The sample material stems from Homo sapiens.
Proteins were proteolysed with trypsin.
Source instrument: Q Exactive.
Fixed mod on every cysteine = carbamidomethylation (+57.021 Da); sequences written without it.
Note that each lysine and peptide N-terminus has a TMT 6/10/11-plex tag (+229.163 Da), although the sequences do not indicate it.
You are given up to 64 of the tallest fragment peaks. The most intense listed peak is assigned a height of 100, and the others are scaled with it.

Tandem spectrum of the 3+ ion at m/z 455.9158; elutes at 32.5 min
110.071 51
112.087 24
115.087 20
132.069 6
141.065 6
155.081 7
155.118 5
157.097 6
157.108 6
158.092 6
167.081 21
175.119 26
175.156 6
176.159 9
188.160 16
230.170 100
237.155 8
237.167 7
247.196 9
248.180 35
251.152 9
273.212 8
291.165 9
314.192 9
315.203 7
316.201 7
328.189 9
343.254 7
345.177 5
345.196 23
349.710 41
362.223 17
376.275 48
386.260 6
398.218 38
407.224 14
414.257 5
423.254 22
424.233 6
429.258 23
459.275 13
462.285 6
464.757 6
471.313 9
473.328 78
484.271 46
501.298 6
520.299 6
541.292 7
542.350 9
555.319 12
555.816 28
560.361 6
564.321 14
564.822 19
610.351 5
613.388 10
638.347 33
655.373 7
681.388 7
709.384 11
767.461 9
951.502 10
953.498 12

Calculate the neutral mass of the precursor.
With 1.00728 as the proton mass, (m/z − 1.00728) × 3 = 1364.726 Da.

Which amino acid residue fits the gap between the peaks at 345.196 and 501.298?
They sit 156.102 apart, and that matches arginine (R) (residue mass 156.101).

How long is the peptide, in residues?
A total of 8 residues.

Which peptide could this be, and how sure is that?
DRPGAS[+79.9663]PK - firm

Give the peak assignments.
[(376.28, "y1 +K"), (473.33, "y2 +P"), (237.17, "y2(2+)"), (345.20, "b1 +D"), (501.30, "b2 +R"), (251.15, "b2(2+)"), (655.37, "b4 +PG"), (328.19, "b4(2+)"), (542.35, "y3-98"), (613.39, "y4-98"), (767.46, "y6-98"), (462.29, "y7-98(2+)"), (484.27, "b2-17"), (291.17, "b3-17(2+)"), (638.35, "b4-17"), (709.38, "b5-17"), (398.22, "b6-98(2+)"), (423.25, "p-98(3+)"), (112.09, "imm. R-17"), (230.17, "whole tag")]

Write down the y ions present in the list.
y1 and y2.

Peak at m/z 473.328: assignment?
Peak at m/z 473.328, assigned y2: the last 2 residues (PK), charge 1+.

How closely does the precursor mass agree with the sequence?
Theory gives m/z 455.9146; the error is then +2.7 ppm.